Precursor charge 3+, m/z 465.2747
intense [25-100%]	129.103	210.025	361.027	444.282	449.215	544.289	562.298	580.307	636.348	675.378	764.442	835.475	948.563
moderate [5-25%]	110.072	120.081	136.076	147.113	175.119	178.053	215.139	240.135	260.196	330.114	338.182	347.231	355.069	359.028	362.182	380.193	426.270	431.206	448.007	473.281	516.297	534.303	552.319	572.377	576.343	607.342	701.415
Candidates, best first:
#1 ELHSLLEKPSLK 0.99
Modifications: none | Elemental formula: C63H108N16O19 | Calculated mass: 1392.7977 Da | Precursor mass error: +3.3 ppm | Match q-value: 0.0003 | Source protein: Uncharacterized protein (CHLRE_17g708250v5, A8IR89) | Position in protein: 116-127 | Protein's organism: Chlamydomonas reinhardtii | Stretches of unproven order: E1-L2, S4-L5
Ions assigned:
147.11: y_1 +K
260.20: y_2 +L
347.23: y_3 +S
444.28: y_4 +P
572.38: y_5 +K
701.42: y_6 +E
576.34: y_10^2
380.19: b_3 +ELH
580.31: b_5 +SL
129.10: y_1-H2O
426.27: y_4-H2O
362.18: b_3-H2O
449.22: b_4-H2O
562.30: b_5-H2O
675.38: b_6-H2O
215.14: a_2
338.18: int LHS
110.07: immonium H

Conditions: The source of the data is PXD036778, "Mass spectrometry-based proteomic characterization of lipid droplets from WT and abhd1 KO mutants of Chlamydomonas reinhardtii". The sample material stems from Chlamydomonas reinhardtii. Lipid droplets isolated by sucrose gradient flotation from French-press lysed N-starved cells, detergent and salt washed, trypsin digested, nanoLC-MS/MS on Q Exactive HF, label-free. Sample details: material: isolated lipid droplets; treatment: nitrogen starvation; genotype: abhd1-1 knockout. Peptides were generated by digestion with trypsin. The instrument used was Q Exactive HF.